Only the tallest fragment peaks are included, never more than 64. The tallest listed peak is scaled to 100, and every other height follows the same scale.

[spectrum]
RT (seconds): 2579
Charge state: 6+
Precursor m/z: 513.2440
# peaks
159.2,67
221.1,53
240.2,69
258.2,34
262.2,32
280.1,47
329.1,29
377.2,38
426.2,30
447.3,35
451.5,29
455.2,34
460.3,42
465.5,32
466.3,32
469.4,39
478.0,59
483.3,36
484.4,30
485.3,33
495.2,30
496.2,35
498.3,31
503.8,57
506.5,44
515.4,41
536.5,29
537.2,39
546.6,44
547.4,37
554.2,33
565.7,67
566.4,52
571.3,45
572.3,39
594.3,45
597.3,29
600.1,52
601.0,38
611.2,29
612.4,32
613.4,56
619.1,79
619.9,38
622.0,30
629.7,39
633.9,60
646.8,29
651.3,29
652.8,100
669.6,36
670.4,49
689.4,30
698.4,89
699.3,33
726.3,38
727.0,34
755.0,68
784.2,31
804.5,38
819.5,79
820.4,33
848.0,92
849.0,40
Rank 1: EKWQQGNTFTC(cam)SVLHE(cam)GLHNHHTEK (20%) or EKWQQGNTFTC(cam)SVLH(cam)EGLHNHHTEK (20%) or EKWQQGNTFTC(cam)SVLHEGLH(cam)NHHTEK (15%) or EKWQQGNTFTC(cam)SVLHEGLHNHH(cam)TEK (5%) or something unlisted (40%)
Positional isomers that this scan does not fully resolve.
What each peak is, assuming the first:
- immonium W, 159.2
- b2, 258.2
- y3, 377.2
- b3-H2O, 426.2
- b10(2+), 611.2
- y16-H2O(3+), 646.8
- y5, 651.3
- y12(2+), 755.0
- y13(2+), 804.5
- y14(2+), 848.0

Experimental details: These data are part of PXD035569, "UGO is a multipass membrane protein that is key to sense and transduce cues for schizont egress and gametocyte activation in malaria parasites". The sample was prepared from Plasmodium berghei ANKA. Recorded for this sample: strain: ANKA; material: purified gametocytes; extract: co-immunoprecipitation, on-bead trypsin digest. Digestion of the proteins employed trypsin. Instrument for these spectra: Orbitrap Fusion Lumos. Low-resolution MS/MS; allow 0.5 m/z on fragment masses.